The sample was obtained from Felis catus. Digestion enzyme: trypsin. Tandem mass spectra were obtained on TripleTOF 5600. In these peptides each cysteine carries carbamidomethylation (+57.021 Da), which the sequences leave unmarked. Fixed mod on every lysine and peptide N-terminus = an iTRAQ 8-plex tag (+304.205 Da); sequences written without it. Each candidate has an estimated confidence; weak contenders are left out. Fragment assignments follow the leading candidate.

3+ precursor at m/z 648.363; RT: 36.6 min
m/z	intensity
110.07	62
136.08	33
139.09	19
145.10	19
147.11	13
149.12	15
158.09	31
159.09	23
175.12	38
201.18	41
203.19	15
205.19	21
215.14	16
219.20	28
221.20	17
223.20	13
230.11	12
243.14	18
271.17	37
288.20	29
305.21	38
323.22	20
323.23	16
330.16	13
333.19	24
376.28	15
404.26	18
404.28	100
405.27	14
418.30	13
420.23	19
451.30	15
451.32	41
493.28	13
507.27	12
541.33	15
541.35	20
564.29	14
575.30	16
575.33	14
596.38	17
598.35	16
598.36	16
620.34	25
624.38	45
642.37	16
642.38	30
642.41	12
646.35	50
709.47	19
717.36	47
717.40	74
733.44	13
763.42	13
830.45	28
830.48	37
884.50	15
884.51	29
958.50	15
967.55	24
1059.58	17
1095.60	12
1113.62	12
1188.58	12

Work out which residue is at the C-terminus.
Arginine (R)

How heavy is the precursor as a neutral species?
1942.067 Da = 3 × (m/z − 1.00728).

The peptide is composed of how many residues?
15 amino acid residues.

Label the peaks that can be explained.
175.12 y1; 333.19 y3; 646.35 y6; 717.40 y7; 830.48 y8; 1059.58 y10; 404.28 b1; 541.35 b2; 271.17 b2^2+; 642.38 b3; 884.51 b5; 493.28 b6^2+; 1113.62 b7; 158.09 y1-NH3; 624.38 b3-H2O; 967.55 b6-H2O; 1095.60 b7-H2O; 376.28 a1; 642.37 prec-H2O^3+; 215.14 int TL; 230.11 int TQ; 110.07 imm. H; 305.21 intact tag

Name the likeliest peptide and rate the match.
#1 VHTLETQLAALESAR (confidence 99%)